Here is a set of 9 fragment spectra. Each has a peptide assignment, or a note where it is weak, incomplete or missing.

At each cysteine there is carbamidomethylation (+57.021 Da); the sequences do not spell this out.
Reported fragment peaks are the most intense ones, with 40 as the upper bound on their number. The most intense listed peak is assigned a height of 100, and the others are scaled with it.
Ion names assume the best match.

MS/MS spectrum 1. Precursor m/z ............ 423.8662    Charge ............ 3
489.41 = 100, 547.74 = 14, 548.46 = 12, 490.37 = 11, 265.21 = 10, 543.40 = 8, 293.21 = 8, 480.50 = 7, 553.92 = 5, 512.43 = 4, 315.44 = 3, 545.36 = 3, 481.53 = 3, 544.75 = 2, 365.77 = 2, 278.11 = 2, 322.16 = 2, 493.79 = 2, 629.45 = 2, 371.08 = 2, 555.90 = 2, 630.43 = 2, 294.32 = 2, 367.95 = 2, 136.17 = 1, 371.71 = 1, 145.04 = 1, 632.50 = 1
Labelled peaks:
315.44,y6++
489.41,y9++
293.21,b2+
544.75,y10-H2O++
265.21,a2+
Best candidate: YEPNHPAANEK (90%)
Modified residues: none | Calculated monoisotopic mass: 1268.5786 Da | Error: -1.4 ppm | Share of listed intensity explained: 58% | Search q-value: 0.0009

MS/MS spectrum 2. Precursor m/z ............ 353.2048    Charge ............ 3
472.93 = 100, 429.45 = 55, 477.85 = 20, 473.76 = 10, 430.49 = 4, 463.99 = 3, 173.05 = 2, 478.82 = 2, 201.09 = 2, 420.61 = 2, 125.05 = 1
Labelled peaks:
429.45,y8++
472.93,y9++
201.09,b2+
463.99,y9-H2O++
173.05,a2+
Best candidate: LSGRPAETVK (60%)

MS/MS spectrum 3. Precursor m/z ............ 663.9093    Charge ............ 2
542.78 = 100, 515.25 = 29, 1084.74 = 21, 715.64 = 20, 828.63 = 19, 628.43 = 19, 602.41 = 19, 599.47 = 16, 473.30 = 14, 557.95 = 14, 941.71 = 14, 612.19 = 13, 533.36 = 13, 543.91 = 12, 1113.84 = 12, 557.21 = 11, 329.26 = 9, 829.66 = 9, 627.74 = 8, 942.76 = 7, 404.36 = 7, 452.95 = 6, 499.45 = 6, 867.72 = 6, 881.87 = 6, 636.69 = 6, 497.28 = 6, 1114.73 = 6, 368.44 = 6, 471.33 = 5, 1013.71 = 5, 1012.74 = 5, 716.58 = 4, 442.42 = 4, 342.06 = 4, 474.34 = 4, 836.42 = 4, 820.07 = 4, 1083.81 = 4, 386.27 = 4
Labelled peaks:
473.30,y4+
602.41,y5+
715.64,y6+
828.63,y7+
941.71,y8+
1012.74,y9+
1113.84,y10+
386.27,b4+
499.45,b5+
368.44,b4-H2O+
474.34,y4+ 13C
716.58,y6+ 13C
829.66,y7+ 13C
942.76,y8+ 13C
1114.73,y10+ 13C
Best candidate: NVTAILLEGLKR (99%)
Modified residues: none | Calculated monoisotopic mass: 1325.8031 Da | Error: +0.7 ppm | Share of listed intensity explained: 31% | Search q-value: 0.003

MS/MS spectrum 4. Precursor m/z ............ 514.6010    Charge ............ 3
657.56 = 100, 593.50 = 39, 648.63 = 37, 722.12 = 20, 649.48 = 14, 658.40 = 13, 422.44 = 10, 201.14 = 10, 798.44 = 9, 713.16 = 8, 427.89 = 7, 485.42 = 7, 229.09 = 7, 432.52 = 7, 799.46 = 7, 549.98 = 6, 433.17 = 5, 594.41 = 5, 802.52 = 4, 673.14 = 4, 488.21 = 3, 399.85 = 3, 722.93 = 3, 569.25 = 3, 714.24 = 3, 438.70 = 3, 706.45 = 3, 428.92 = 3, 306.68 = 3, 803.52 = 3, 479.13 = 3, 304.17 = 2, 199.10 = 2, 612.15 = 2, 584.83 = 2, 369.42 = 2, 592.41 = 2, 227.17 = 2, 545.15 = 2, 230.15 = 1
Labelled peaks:
427.89,y7++
485.42,y8++
593.50,y10++
657.56,y11++
722.12,y12++
229.09,b2+
648.63,y11-H2O++
201.14,a2+
713.16,y12-H2O++ or y12-NH3++
Best candidate: VEQSEDLEPALRR (99%)
Modified residues: none | Calculated monoisotopic mass: 1540.7845 Da | Error: -2.2 ppm | Share of listed intensity explained: 64% | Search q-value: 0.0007

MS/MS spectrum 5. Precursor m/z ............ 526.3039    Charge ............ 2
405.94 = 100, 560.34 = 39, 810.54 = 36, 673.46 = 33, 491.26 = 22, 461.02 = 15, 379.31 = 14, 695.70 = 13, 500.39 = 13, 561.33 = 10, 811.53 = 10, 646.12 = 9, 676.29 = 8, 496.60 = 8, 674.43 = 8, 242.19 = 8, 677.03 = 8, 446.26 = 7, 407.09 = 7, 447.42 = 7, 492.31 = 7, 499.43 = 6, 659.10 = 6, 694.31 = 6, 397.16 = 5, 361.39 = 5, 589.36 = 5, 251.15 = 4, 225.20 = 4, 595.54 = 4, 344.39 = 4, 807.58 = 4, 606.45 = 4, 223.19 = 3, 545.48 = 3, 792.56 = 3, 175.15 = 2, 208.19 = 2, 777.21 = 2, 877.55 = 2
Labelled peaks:
175.15,y1+
446.26,y4+
560.34,y5+
673.46,y6+
810.54,y7+
405.94,y7++
242.19,b2+
379.31,b3+
492.31,b4+
606.45,b5+
877.55,b8+
792.56,y7-H2O+
461.02,y8-H2O++
225.20,b2-NH3+
589.36,b5-NH3+
561.33,y5+ 13C
674.43,y6+ 13C
811.53,y7+ 13C
Best candidate: LQHINGTIR (99%)
Modified residues: none | Calculated monoisotopic mass: 1050.5934 Da | Error: -0.2 ppm | Share of listed intensity explained: 67% | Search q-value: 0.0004

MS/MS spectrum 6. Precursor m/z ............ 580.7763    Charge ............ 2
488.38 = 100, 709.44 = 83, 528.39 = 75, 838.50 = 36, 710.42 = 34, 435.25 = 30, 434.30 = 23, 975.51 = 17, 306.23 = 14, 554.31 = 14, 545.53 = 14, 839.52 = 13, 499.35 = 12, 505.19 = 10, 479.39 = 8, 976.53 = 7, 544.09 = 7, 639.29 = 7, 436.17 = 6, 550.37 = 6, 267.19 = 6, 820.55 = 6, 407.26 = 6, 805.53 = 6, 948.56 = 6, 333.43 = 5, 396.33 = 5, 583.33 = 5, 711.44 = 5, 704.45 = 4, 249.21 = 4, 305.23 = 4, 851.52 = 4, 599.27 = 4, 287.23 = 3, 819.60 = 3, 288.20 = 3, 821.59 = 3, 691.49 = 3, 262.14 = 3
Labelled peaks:
434.30,y4+
505.19,y5+
709.44,y7+
838.50,y8+
975.51,y9+
488.38,y9++
599.27,b5+
691.49,y7-H2O+
820.55,y8-H2O+
479.39,y9-H2O++
305.23,b3-H2O+
306.23,b3-NH3+
435.25,b4-NH3+
639.29,b6-NH3+
436.17,b4-NH3+ 13C
710.42,y7+ 13C
821.59,y8-H2O+ 13C
839.52,y8+ 13C
976.53,y9+ 13C
Best candidate: QGHEFGATTGR (99%)
Modified residues: none | Calculated monoisotopic mass: 1159.5370 Da | Error: +0.9 ppm | Share of listed intensity explained: 68% | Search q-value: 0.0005

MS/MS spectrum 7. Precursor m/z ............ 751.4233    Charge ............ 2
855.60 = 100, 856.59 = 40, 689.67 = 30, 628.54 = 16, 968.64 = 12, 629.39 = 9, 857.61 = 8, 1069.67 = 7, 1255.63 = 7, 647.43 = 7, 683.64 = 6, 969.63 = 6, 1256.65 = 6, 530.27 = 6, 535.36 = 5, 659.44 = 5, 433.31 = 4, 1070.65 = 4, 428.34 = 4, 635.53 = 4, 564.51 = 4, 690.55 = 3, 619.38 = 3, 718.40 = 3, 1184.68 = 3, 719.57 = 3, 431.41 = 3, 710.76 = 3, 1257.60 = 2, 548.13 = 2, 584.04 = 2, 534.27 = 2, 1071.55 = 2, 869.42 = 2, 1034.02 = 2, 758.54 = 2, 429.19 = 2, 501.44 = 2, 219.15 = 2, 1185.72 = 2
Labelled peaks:
431.41,y4+
530.27,y5+
659.44,y6+
758.54,y7+
855.60,y8+
428.34,y8++
968.64,y9+
1069.67,y10+
535.36,y10++
1184.68,y11+
1255.63,y12+
628.54,y12++
433.31,b4+
534.27,b5+
647.43,b6+
219.15,a2+
619.38,a6+
856.59,y8+ 13C
969.63,y9+ 13C
1070.65,y10+ 13C
1185.72,y11+ 13C
1256.65,y12+ 13C
Best candidate: FVADTLPVEVAGKR (99%)
Modified residues: none | Calculated monoisotopic mass: 1500.8300 Da | Error: +1.3 ppm | Share of listed intensity explained: 73% | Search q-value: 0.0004

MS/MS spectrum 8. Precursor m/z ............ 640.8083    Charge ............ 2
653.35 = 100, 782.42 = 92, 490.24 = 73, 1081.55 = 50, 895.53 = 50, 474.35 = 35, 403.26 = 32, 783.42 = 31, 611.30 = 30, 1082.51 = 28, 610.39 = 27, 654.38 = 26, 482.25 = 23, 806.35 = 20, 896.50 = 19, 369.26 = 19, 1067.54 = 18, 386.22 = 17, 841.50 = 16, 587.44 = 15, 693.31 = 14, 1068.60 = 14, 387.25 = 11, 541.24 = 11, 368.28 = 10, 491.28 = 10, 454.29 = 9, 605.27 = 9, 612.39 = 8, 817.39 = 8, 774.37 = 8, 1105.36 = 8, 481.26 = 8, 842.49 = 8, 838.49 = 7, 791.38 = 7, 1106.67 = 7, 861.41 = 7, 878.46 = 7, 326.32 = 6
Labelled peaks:
403.26,y3+
490.24,y4+
653.35,y5+
782.42,y6+
895.53,y7+
1081.55,y8+
541.24,y8++
386.22,b3+
791.38,b6+
1106.67,b9+
368.28,b3-H2O+
369.26,b3-NH3+
481.26,b4-H2O+
482.25,b4-NH3+
610.39,b5-H2O+
611.30,b5-NH3+
774.37,b6-NH3+
861.41,b7-NH3+
491.28,y4+ 13C
612.39,b5-NH3+ 13C
654.38,y5+ 13C
783.42,y6+ 13C
896.50,y7+ 13C
1082.51,y8+ 13C
Best candidate: QAWLEYSPMR (99%)
Modified residues: none | Calculated monoisotopic mass: 1279.6019 Da | Error: +0.1 ppm | Share of listed intensity explained: 77% | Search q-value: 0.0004

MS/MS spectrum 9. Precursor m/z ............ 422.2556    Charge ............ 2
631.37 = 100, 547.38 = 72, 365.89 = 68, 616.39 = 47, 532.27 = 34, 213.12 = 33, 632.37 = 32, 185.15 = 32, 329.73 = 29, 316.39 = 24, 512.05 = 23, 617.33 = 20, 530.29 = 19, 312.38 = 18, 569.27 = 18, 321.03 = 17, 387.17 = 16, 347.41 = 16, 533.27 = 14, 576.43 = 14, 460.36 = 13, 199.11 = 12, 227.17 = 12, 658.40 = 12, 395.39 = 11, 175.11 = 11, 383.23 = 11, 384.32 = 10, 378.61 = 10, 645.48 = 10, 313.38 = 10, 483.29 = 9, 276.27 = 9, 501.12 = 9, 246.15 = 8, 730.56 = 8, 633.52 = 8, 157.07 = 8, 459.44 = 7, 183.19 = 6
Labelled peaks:
175.11,y1+
276.27,y2+
532.27,y5+
631.37,y6+
316.39,y6++
730.56,y7+
365.89,y7++
213.12,b2+
312.38,b3+
157.07,y1-H2O+
185.15,a2+
533.27,y5+ 13C
632.37,y6+ 13C
Best candidate: LVVNAATR (85%)
Modified residues: none | Calculated monoisotopic mass: 842.4974 Da | Error: -0.9 ppm | Share of listed intensity explained: 47% | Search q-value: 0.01

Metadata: Cleavage enzyme: trypsin. Source instrument: LTQ Orbitrap Velos. Fragment masses are of low resolution, good to about 0.5 m/z.